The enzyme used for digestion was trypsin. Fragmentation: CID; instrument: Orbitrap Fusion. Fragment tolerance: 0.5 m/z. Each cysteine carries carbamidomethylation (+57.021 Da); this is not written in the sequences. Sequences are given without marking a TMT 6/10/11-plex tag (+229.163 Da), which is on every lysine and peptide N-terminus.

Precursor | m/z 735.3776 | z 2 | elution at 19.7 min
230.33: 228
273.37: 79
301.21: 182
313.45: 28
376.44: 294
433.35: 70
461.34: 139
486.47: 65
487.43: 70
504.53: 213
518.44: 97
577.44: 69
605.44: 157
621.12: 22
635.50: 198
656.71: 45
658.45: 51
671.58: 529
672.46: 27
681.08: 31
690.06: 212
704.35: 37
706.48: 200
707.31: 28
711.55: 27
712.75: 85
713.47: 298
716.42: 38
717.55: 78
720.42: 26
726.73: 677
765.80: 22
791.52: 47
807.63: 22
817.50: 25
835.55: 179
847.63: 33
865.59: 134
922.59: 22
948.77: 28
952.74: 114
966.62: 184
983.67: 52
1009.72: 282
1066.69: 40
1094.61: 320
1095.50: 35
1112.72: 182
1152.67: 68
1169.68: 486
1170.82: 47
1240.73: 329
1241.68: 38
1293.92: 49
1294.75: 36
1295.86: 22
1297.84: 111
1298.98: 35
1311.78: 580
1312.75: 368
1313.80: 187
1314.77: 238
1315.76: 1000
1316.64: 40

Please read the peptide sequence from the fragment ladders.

From precursor m/z 735.3776 and charge 2+, the neutral mass comes to 1468.741 Da.

Starting from water plus a proton (19.018), the y series reads from the C-terminus:
y1 376.44: +357.42 = K(+229.16)
y2 504.53: +128.09 = Q
y3 635.50: +130.97 = M
y5 865.59: +230.09 = maybe D + D, or E + T, or M + V; order not shown
y6 952.74: +87.15 = S
y7 1009.72: +56.98 = G
y8 1169.68: +159.96 = C(+57.02)
Remainder from the last y ion to MH+: 300.07 = A with the terminal +229.16

b-ion series, N-terminus onward, starting at 1.007 (a proton):
b1 301.21: +300.20 = A with the terminal +229.16
b2 461.34: +160.13 = C(+57.02)
b3 518.44: +57.10 = G
b4 605.44: +87.00 = S
b6 835.55: +230.11 = maybe D + D, or E + T, or M + V; order not shown
b7 966.62: +131.07 = M
b8 1094.61: +127.99 = Q
Subtracting water and the last b ion from MH+: 357.13 = K(+229.16)

Combined: ACGS<gap 230.11>MQK. These steps give only the mass of each gap.

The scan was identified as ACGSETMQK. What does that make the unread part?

230.11: ET, 230.090 by calculation
The peptide's calculated mass is 1468.742 Da.

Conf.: confident
What each peak is:
376.44  y_1+
504.53  y_2+
635.50  y_3+
865.59  y_5+
952.74  y_6+
1009.72  y_7+
1169.68  y_8+
301.21  b_1+
461.34  b_2+
518.44  b_3+
605.44  b_4+
835.55  b_6+
966.62  b_7+
1094.61  b_8+
486.47  y_2-H2O+
487.43  y_2-NH3+
847.63  y_5-H2O+
1152.67  y_8-NH3+
716.42  b_5-H2O+
817.50  b_6-H2O+
273.37  a_1+
577.44  a_4+
706.48  a_5+
1066.69  a_8+
726.73  precursor-H2O++
1095.50  b_8+ M+1
1170.82  y_8+ M+1